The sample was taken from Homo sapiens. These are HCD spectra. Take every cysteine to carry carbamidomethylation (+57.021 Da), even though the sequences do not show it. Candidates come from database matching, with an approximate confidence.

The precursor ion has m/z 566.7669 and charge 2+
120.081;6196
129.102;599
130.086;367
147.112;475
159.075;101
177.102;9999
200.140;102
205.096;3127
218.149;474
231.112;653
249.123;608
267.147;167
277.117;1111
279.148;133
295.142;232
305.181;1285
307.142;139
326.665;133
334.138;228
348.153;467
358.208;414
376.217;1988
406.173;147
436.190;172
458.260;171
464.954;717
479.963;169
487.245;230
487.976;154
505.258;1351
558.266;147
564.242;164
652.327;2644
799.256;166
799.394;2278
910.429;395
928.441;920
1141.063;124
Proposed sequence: GFEFFEASAK (99%)
Formula: C54H73N11O16
Precursor mass error: -3.9 ppm
Cleavages seen: 8 of 9
Observed mass: 1131.519 Da
Order not shown by the fragments: G1-F2
Fragment matches:
Imm-F: 120.081
y(1)-H2O: 129.102
y(1)-NH3: 130.086
y(1): 147.112
int(AS): 159.075
a(2): 177.102
y(2)-H2O: 200.140
b(2): 205.096
y(2): 218.149
int(FE-CO): 249.123
int(FF-CO): 267.147
int(FE): 277.117
int(FF): 295.142
y(3): 305.181
y(6)^2: 326.665
b(3): 334.138
int(FEA): 348.153
y(4)-H2O: 358.208
y(4): 376.217
y(5)-H2O: 487.245
y(5): 505.258
y(6): 652.327
y(7): 799.394
y(8)-H2O: 910.429
y(8): 928.441